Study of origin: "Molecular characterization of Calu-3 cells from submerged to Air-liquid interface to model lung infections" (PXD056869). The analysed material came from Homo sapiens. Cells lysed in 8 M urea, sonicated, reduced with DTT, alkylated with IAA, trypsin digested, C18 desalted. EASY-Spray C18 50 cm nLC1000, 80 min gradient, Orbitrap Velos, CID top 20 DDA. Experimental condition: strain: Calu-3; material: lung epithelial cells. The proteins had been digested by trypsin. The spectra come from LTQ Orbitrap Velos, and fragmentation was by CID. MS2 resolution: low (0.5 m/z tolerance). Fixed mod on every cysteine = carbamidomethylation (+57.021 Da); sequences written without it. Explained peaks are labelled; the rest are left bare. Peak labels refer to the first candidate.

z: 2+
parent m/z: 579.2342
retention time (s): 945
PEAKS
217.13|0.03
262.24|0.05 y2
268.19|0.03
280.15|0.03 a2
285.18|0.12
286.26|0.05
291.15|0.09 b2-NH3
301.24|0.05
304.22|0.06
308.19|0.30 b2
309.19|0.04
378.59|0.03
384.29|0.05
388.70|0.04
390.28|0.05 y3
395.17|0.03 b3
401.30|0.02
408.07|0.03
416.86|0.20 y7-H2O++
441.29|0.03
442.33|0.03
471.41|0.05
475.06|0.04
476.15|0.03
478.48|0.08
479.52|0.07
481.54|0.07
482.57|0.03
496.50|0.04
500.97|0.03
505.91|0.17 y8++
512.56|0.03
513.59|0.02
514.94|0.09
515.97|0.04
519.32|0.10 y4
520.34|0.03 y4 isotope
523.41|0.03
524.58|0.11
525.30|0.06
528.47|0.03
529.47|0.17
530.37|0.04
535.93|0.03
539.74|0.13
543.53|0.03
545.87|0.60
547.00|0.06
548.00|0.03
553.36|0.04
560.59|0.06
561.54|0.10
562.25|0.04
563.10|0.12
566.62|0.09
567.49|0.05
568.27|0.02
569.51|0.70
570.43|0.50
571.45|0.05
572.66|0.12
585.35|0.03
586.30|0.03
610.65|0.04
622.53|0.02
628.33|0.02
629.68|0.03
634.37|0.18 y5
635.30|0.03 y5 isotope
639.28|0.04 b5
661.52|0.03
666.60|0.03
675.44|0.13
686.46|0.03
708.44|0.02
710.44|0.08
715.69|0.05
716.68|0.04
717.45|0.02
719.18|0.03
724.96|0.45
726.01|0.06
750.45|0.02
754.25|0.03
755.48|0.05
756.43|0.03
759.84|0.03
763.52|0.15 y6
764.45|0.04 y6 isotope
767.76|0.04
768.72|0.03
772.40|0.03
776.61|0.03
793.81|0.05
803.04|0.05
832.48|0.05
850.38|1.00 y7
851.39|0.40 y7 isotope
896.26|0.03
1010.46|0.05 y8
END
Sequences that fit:
1) FCSEDEQSR - 99%
Modifications: only the fixed ones | Formula: C45H68N14O20S | Monoisotopic mass: 1156.4455 Da | Precursor mass error: +7.2 ppm | Share of listed intensity explained: 33% | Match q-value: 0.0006 | Protein: Growth factor receptor-bound protein 7 (GRB7, Q14451) | Protein positions: 318-326 | Organism: Homo sapiens | Cleavage: one end was not made by the enzyme